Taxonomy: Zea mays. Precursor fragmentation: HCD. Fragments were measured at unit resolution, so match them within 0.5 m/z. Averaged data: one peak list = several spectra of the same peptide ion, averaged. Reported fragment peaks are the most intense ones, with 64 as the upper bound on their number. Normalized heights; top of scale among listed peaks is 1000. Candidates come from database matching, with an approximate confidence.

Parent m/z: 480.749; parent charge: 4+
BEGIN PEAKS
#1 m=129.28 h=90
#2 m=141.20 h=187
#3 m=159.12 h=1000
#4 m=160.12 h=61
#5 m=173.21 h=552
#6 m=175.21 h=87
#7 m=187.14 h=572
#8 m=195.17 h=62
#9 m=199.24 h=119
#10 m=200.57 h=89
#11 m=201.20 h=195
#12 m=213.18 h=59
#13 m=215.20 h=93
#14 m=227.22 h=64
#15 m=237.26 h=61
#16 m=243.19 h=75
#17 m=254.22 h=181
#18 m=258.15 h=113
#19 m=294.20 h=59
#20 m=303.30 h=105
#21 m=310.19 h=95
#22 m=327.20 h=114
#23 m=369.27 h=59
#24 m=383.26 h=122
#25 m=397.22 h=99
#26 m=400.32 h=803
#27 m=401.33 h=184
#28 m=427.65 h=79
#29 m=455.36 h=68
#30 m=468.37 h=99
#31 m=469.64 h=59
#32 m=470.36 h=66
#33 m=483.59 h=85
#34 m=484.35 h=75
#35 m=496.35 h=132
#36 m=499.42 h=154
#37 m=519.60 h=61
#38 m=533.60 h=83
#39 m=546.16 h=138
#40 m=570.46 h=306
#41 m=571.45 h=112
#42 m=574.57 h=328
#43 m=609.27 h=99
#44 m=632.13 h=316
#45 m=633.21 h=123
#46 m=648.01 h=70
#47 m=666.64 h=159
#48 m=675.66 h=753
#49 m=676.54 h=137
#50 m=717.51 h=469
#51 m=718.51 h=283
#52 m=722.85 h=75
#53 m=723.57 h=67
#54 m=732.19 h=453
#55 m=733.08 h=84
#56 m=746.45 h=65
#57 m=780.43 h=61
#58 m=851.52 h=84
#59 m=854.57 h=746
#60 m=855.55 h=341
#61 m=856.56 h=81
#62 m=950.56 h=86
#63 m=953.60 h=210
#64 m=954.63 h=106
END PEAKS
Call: DAASILSN[+0.9840]GHVHFAVPAGR
Confidence in the match: firm, 99%
Modified residues: deamidation on N8; Molecular formula: C84H130N26O26; Calculated monoisotopic mass: 1918.9650 Da; Intensity explained: 70%; Bond coverage: 16 of 18; Stretches of unproven order: D1-A2, A17-G18
Labelled peaks:
- 159.12: a2
- 173.21: b4(2+)
- 175.21: y1
- 187.14: b2
- 215.20: y2-17
- 258.15: b3
- 303.30: y3
- 327.20: b4-18
- 383.26: y4-17 or y11(3+)
- 400.32: y4
- 401.33: y4 isotope
- 499.42: y5
- 546.16: y10(2+)
- 570.46: y6
- 574.57: y11(2+)
- 632.13: y12(2+)
- 675.66: y13(2+)
- 717.51: y7
- 718.51: y7 isotope
- 732.19: y14(2+)
- 854.57: y8
- 855.55: y8 isotope
- 950.56: b10-17
- 953.60: y9
- 954.63: y9 isotope